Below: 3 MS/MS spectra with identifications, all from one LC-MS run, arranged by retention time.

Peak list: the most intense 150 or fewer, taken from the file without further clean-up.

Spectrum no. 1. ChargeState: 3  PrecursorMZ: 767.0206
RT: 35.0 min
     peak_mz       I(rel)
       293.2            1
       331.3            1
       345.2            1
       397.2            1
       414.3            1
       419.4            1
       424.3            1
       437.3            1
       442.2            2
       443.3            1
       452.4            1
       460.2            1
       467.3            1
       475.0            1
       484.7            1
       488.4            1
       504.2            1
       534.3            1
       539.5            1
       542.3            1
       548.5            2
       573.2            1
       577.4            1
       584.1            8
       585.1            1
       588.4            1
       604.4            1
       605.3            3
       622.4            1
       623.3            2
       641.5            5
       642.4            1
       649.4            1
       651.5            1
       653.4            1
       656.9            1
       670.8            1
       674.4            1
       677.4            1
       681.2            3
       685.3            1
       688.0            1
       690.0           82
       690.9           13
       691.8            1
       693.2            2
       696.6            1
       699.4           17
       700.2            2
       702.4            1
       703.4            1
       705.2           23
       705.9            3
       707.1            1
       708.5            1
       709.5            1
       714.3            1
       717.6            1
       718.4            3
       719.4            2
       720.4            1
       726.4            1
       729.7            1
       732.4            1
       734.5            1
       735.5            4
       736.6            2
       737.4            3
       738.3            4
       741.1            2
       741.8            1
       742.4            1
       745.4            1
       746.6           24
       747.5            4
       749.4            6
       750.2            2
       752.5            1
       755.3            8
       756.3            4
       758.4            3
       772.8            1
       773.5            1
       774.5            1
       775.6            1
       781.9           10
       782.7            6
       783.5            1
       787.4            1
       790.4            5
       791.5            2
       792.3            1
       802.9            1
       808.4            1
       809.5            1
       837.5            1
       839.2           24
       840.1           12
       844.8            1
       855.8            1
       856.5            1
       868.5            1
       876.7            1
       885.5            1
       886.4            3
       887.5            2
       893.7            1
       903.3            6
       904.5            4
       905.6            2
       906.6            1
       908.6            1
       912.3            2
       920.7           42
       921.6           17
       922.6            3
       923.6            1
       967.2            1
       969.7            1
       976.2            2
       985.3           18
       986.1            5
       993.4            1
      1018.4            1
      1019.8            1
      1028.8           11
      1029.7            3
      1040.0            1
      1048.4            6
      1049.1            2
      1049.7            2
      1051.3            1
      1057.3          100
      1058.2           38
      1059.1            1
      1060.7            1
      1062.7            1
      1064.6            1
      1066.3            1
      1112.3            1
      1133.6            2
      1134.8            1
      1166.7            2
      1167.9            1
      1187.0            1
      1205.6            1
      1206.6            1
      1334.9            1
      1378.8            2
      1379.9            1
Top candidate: SVGSEYNALPN[+0.9840]AEEKQNYER
Confidence: strong, 90%
Theoretical neutral mass: 2298.0400 Da; Precursor error: -0.0 ppm; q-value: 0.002; Observed mass: 2298.040 Da
Annotation:
442.2 b5-H2O
443.3 b5-H2O 13C
548.5 y8 2+
584.1 y9 2+
605.3 b6-H2O
641.5 y10 2+
690.0 y11 2+
699.4 y18-H2O 3+ or y18-NH3 3+
705.2 y18 3+
737.4 b7
746.6 y12 2+
781.9 y13 2+
790.4 b8-H2O
791.5 b8-H2O 13C
839.2 y14 2+
903.3 b9-H2O
904.5 b9-H2O 13C
920.7 y15 2+
985.3 y16 2+
1028.8 y17 2+
1057.3 y18 2+

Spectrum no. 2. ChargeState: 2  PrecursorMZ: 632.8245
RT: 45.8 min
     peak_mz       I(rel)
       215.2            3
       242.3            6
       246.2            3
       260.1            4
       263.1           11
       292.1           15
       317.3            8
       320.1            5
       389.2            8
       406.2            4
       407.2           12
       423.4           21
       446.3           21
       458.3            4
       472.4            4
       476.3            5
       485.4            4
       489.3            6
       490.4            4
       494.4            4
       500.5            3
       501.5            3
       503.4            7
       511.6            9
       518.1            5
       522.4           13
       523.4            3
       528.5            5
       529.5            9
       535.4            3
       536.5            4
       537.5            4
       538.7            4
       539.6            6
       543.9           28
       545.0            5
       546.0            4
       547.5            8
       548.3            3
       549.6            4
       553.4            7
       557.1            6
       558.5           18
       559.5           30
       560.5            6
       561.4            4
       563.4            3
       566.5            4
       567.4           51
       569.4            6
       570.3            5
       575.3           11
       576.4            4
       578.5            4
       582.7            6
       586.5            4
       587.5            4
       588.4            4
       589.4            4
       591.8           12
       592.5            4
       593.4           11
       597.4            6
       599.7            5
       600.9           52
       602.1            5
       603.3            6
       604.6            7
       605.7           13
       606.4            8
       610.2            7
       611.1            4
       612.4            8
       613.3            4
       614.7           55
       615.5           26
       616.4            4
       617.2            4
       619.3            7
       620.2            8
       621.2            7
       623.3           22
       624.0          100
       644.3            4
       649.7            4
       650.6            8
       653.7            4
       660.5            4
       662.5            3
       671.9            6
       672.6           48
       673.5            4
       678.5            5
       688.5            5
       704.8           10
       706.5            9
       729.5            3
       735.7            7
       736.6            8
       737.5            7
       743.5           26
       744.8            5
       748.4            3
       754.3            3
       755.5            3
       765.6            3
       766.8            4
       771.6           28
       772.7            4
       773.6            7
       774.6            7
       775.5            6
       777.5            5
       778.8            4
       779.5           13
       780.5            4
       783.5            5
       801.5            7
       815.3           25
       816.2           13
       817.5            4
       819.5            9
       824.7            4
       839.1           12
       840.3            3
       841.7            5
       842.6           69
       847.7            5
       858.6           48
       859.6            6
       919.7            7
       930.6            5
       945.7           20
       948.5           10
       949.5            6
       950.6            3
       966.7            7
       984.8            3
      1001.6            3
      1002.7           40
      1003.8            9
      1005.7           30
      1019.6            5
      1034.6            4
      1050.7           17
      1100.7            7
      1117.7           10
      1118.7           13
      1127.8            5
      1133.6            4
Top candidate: M[+15.9949]N[+0.9840]GSSVLLEAVK
Confidence: very strong, 99%
Theoretical neutral mass: 1263.6381 Da; Precursor error: -2.9 ppm; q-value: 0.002; Observed mass: 1263.634 Da
Annotation:
263.1 b2
292.1 a3
317.3 y3
320.1 b3
389.2 b4-H2O
407.2 b4
446.3 y4
476.3 b5-H2O
559.5 y5
560.5 y5 13C
575.3 b6-H2O
593.4 b6
624.0 precursor-H2O 2+
672.6 y6
673.5 y6 13C
706.5 b7
771.6 y7
772.7 y7 13C
801.5 b8-H2O
819.5 b8
858.6 y8
859.6 y8 13C
930.6 b9-H2O
945.7 y9
948.5 b9
949.5 b9 13C
1002.7 y10
1003.8 y10 13C
1019.6 b10
1117.7 y11
1118.7 b11

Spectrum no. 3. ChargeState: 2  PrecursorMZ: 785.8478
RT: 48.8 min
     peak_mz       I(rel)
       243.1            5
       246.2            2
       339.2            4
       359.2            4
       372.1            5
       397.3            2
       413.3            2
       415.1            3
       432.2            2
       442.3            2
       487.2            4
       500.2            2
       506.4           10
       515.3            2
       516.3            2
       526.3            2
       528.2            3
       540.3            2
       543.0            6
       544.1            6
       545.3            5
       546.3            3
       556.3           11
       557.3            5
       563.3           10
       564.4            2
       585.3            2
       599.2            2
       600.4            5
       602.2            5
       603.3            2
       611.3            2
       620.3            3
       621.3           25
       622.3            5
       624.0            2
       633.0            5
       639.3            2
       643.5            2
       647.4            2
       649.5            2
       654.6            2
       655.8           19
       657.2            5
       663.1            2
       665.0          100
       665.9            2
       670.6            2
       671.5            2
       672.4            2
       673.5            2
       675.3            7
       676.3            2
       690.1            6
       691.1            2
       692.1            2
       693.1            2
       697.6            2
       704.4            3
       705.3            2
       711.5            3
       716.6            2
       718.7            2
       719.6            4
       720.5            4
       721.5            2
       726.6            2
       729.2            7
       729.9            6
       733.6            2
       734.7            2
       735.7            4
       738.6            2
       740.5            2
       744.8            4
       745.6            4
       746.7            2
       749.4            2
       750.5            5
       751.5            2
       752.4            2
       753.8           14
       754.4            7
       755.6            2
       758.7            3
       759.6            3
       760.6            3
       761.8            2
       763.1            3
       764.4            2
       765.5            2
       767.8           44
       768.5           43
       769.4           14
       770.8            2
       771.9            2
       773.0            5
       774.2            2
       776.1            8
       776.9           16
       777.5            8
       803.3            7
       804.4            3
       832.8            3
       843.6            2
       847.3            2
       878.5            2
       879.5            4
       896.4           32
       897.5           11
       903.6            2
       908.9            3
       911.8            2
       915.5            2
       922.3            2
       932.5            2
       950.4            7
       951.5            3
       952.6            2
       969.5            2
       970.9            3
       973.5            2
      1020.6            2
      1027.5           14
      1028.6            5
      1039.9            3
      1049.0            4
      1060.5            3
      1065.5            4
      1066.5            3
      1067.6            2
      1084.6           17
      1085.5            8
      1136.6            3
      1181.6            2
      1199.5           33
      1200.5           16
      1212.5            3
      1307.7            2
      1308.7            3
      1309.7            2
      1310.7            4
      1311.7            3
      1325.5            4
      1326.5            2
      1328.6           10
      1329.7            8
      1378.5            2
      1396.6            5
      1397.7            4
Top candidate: LEEN[+0.9840]GMQFDM[+15.9949]LAR
Confidence: very strong, 99%
Theoretical neutral mass: 1569.6803 Da; Precursor error: +0.5 ppm; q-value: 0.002; Observed mass: 1569.681 Da
Annotation:
243.1 b2
246.2 y2
359.2 y3
487.2 b4
506.4 y4
516.3 a5
526.3 b5-H2O
621.3 y5
622.3 y5 13C
655.8 y11-H2O 2+
665.0 y11 2+
675.3 b6
676.3 b6 13C
750.5 y6-H2O
751.5 y6-H2O 13C
768.5 y6
769.4 y6 13C
776.9 precursor-H2O 2+
803.3 b7
804.4 b7 13C
878.5 y7-H2O
896.4 y7
897.5 y7 13C
950.4 b8
951.5 b8 13C
1027.5 y8
1028.6 y8 13C
1065.5 b9
1084.6 y9
1085.5 y9 13C
1181.6 y10-H2O
1199.5 y10
1200.5 y10 13C
1212.5 b10
1310.7 y11-H2O
1311.7 y11-H2O 13C
1325.5 b11
1326.5 b11 13C
1328.6 y11
1329.7 y11 13C
1378.5 b12-H2O
1396.6 b12
1397.7 b12 13C

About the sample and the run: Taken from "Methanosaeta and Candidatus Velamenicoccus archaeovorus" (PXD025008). Metaproteomics of a methanogenic limonene-degrading enrichment culture containing Methanosaeta and the Omnitrophica (OP3) epibiont Candidatus Velamenicoccus archaeovorus, to study its predatory metabolism. Two replicate cultures were split by differential centrifugation into three cell fractions (10kS cells, 100S aggregates, 100S cells), each separated by SDS-PAGE into 10 gel slices. Proteolytic enzyme: trypsin. The peptide ions were fragmented by CID; the mass spectrometer was LTQ Orbitrap Velos. Fragment m/z values are accurate only to about 0.5.